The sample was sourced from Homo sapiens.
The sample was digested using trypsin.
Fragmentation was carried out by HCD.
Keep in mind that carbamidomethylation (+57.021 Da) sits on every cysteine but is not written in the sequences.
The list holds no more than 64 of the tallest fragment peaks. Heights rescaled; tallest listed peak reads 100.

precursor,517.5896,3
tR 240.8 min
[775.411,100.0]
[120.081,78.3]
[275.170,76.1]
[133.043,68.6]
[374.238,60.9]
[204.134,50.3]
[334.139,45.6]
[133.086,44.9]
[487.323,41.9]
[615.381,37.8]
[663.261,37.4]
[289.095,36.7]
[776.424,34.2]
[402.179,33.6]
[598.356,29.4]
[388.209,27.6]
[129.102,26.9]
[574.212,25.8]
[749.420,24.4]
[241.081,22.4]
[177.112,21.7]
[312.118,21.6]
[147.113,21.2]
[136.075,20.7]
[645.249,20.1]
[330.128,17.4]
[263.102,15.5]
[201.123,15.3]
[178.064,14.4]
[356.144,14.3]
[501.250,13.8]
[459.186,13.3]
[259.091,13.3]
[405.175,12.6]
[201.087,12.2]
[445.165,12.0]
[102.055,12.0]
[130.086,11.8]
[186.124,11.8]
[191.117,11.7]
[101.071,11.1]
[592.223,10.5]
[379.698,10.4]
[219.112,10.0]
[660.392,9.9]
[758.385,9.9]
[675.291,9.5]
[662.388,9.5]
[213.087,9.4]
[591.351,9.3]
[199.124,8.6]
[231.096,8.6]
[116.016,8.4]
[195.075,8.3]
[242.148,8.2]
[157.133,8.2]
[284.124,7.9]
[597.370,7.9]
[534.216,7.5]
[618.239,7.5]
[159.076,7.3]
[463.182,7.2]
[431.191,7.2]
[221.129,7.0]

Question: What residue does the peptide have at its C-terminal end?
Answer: Lysine, symbol K.

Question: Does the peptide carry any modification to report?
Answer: Nope.

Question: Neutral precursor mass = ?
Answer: Taking the proton mass 1.00728 off the m/z and then multiplying by 3 gives 1549.747 Da.

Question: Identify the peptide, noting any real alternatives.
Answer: EEAFDAICQLVAGK
Certainty: 0.99

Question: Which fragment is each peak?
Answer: imm. Q = 101.071, a(1)+ = 102.055, imm. F = 120.081, y(1)-H2O+ = 129.102, y(1)-NH3+ = 130.086, imm. C(cam) = 133.043, y(1)+ = 147.113, y(2)-H2O+ = 186.124, internal AF-CO = 191.117, internal EA = 201.087, y(2)+ = 204.134, internal AF = 219.112, a(2)+ = 231.096, b(2)-H2O+ = 241.081, internal QL = 242.148, b(2)+ = 259.091, internal FD = 263.102, y(3)+ = 275.170, internal CQ = 289.095, b(3)-H2O+ = 312.118, b(3)+ = 330.128, internal AFD = 334.139, y(4)+ = 374.238, y(7)-NH3++ = 379.698, y(7)++ = 388.209, internal ICQ = 402.179, internal AFDA = 405.175, b(4)-H2O+ = 459.186, internal EAFD = 463.182, y(5)+ = 487.323, internal CQLV = 501.250, b(5)-H2O+ = 574.212, b(5)+ = 592.223, y(6)-NH3+ = 598.356, y(6)+ = 615.381, b(6)-H2O+ = 645.249, b(6)+ = 663.261, y(7)-NH3+ = 758.385, y(7)+ = 775.411

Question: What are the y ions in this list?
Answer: y1, y2, y3, y4, y5, y6 and y7.

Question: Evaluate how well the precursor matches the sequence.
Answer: Calculated m/z 517.5888 implies an error of +1.5 ppm.

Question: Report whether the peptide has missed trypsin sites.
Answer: Zero.